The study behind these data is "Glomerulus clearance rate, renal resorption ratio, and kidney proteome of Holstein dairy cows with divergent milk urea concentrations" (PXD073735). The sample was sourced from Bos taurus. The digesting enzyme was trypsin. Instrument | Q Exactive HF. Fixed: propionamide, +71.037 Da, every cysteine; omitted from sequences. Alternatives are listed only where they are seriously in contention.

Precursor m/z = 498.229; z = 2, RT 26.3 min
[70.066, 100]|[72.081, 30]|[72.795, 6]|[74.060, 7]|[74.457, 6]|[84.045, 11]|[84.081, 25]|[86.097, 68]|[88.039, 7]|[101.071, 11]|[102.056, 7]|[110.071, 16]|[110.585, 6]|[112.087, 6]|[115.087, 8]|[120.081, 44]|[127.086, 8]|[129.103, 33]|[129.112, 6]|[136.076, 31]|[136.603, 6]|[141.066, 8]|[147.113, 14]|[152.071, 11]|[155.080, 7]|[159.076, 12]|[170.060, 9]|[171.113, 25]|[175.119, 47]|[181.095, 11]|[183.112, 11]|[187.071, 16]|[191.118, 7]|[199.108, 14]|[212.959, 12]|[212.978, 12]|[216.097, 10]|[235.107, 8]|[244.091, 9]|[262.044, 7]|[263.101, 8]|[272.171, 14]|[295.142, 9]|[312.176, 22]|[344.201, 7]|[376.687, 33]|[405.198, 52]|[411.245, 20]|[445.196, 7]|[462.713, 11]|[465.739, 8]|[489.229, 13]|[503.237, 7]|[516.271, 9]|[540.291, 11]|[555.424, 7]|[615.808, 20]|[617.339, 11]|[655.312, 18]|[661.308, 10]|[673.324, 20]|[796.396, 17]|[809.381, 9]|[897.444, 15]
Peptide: ADGPDEVHR - secure, 99%
PTMs: none; Chemical formula: C40H62N14O16; Cleavages seen: 8 of 8; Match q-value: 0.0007; Neutral mass: 994.443 Da; Specificity: one end was not made by the enzyme; Stretches of unproven order: none
Marked peaks:
[70.066, 100] "immonium P"|[72.081, 30] "immonium V"|[72.795, 6] "?"|[74.060, 7] "?"|[74.457, 6] "?"|[84.045, 11] "immonium E-H2O"|[84.081, 25] "?"|[86.097, 68] "?"|[88.039, 7] "immonium D"|[101.071, 11] "?"|[102.056, 7] "immonium E"|[110.071, 16] "immonium H"|[110.585, 6] "?"|[112.087, 6] "immonium R-NH3"|[115.087, 8] "?"|[120.081, 44] "?"|[127.086, 8] "int. GP-CO"|[129.103, 33] "?"|[129.112, 6] "immonium R"|[136.076, 31] "?"|[136.603, 6] "?"|[141.066, 8] "?"|[147.113, 14] "?"|[152.071, 11] "?"|[155.080, 7] "int. GP"|[159.076, 12] "a2"|[170.060, 9] "?"|[171.113, 25] "?"|[175.119, 47] "y1"|[181.095, 11] "?"|[183.112, 11] "?"|[187.071, 16] "b2"|[191.118, 7] "?"|[199.108, 14] "?"|[212.959, 12] "?"|[212.978, 12] "?"|[216.097, 10] "a3"|[235.107, 8] "?"|[244.091, 9] "b3"|[262.044, 7] "?"|[263.101, 8] "?"|[272.171, 14] "?"|[295.142, 9] "?"|[312.176, 22] "y2"|[344.201, 7] "?"|[376.687, 33] "y6 2+"|[405.198, 52] "y7 2+"|[411.245, 20] "y3"|[445.196, 7] "?"|[462.713, 11] "y8 2+"|[465.739, 8] "?"|[489.229, 13] "prec-H2O 2+"|[503.237, 7] "?"|[516.271, 9] "?"|[540.291, 11] "y4"|[555.424, 7] "?"|[615.808, 20] "?"|[617.339, 11] "?"|[655.312, 18] "y5"|[661.308, 10] "?"|[673.324, 20] "?"|[796.396, 17] "?"|[809.381, 9] "y7"|[897.444, 15] "?"